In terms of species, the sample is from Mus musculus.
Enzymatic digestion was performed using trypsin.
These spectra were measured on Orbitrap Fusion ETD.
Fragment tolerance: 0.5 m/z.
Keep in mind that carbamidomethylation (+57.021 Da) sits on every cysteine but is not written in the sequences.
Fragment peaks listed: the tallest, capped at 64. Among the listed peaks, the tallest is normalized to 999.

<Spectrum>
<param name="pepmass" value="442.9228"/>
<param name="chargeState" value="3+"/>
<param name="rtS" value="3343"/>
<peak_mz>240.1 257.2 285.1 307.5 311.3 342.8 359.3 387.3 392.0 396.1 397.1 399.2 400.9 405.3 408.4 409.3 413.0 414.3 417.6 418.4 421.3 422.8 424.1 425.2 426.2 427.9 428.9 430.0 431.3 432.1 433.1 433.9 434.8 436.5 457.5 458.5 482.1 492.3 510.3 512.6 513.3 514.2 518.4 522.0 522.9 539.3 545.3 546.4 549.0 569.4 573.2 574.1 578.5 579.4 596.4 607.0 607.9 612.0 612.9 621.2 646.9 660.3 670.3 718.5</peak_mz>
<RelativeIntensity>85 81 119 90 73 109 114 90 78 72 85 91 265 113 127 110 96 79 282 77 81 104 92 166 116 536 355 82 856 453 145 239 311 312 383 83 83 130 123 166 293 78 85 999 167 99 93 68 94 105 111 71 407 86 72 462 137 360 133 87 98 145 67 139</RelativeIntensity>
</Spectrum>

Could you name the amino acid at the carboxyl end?
Lysine, K.

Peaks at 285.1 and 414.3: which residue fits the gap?
Gap: 129.2 | Match: glutamate (E) | Residue mass: 129.0

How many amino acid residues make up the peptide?
Number of residues: 11.

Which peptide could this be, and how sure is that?
1. NGLELWTPLRK 0.99

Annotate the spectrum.
513.3 -> y4, 400.9 -> y6(2+), 457.5 -> y7(2+), 522.0 -> y8(2+), 578.5 -> y9(2+), 607.0 -> y10(2+), 285.1 -> b3, 414.3 -> b4, 596.4 -> y5-H2O, 396.1 -> b4-H2O, 257.2 -> a3 or y4(2+), 514.2 -> y4 iso1

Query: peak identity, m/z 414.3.
At m/z 414.3: b4, corresponding to the first 4 residues (NGLE), charge 1+.

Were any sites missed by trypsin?
Cleavage was missed after R10, for a total of 1.

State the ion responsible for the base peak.
The peak at m/z 522.0 is the ion y8(2+), which here means the last 8 residues (ELWTPLRK), charge 2+.